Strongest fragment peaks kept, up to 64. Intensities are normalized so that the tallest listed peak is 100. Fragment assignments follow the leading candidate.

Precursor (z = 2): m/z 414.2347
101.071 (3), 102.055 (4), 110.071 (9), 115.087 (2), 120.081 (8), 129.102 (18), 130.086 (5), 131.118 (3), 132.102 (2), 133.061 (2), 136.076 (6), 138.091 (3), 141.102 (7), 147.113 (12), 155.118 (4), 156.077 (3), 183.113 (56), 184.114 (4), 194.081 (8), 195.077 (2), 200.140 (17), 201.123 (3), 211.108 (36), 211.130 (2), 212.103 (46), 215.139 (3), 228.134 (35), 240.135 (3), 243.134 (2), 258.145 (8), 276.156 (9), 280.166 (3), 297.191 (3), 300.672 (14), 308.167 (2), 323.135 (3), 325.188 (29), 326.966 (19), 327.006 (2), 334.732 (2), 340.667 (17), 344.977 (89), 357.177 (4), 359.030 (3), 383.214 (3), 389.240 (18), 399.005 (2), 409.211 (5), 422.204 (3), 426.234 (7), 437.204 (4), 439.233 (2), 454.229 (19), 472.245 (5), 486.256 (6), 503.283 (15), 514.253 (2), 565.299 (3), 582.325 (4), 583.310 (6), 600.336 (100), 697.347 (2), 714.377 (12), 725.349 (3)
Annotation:
147.113  y1 +K
276.156  y2 +E
389.240  y3 +L
503.283  y4 +N
600.336  y5 +P
300.672  y5++
714.377  y6 +N
228.134  b2 +LN
325.188  b3 +P
439.233  b4 +N
129.102  y1-H2O
130.086  y1-NH3
258.145  y2-H2O
486.256  y4-NH3
582.325  y5-H2O
583.310  y5-NH3
697.347  y6-NH3
211.108  b2-NH3
422.204  b4-NH3
200.140  a2
297.191  a3
212.103  internal NP
215.139  internal LE-CO
243.134  internal LE
357.177  internal NLE
454.229  internal PNLE
102.055  immonium E
Assignment: LNPNLEK
Match confidence: 99%
Mods: none
Theoretical neutral mass: 826.4549 Da
Mass error: -0.0 ppm
Matched intensity: 59%
Bond coverage: 6 of 6
Protein match: Lysozyme-like protein 4 (LYZL4, Q96KX0)
Position in protein: 100-106
Precursor neutral mass: 826.455 Da
Specificity: one end was not made by the enzyme

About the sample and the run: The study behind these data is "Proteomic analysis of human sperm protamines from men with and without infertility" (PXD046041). Sample origin: Homo sapiens. Digestion enzyme: chymotrypsin. Instrument | Orbitrap Fusion Lumos.